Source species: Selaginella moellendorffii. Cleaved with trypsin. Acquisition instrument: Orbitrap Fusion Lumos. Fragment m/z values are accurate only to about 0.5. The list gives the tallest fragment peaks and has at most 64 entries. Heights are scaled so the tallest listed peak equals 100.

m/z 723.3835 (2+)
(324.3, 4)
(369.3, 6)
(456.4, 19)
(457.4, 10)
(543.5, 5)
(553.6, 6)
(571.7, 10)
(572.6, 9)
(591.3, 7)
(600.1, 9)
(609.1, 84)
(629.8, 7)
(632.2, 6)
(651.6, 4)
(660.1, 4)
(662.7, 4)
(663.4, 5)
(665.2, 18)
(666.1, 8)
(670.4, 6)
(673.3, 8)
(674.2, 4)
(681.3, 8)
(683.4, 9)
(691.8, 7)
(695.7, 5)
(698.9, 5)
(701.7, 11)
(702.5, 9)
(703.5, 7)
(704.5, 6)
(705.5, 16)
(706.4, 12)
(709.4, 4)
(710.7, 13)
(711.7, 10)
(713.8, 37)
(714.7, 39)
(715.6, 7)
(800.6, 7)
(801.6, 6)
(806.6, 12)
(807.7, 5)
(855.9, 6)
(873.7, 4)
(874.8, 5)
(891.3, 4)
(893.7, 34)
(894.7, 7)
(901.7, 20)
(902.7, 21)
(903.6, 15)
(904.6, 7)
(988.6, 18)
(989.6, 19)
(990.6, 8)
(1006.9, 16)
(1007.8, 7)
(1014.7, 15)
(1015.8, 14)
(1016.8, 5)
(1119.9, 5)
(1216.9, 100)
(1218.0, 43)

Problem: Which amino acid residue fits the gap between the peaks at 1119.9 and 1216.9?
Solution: A gap of 97.0 fits proline (P), residue mass 97.1.

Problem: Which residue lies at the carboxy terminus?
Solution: It is arginine (R).

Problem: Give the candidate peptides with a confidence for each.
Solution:
1) TKPLLSSQATEDR (confidence 99%)

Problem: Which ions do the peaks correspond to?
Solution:
mz,ion
553.6,b5
600.1,y11-H2O^2+
609.1,y11^2+
710.7,b7-NH3
714.7,precursor-H2O^2+
806.6,y7
807.7,y7 13C
855.9,b8
893.7,y8
894.7,y8 13C
988.6,y9-H2O
989.6,y9-NH3
990.6,y9-NH3 13C
1006.9,y9
1007.8,y9 13C
1119.9,y10
1216.9,y11
1218.0,y11 13C

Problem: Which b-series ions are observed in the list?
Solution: b5 and b8.

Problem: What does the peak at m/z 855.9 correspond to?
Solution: The ion observed at m/z 855.9 is b8. It represents the first 8 residues (TKPLLSSQ), charge 1+.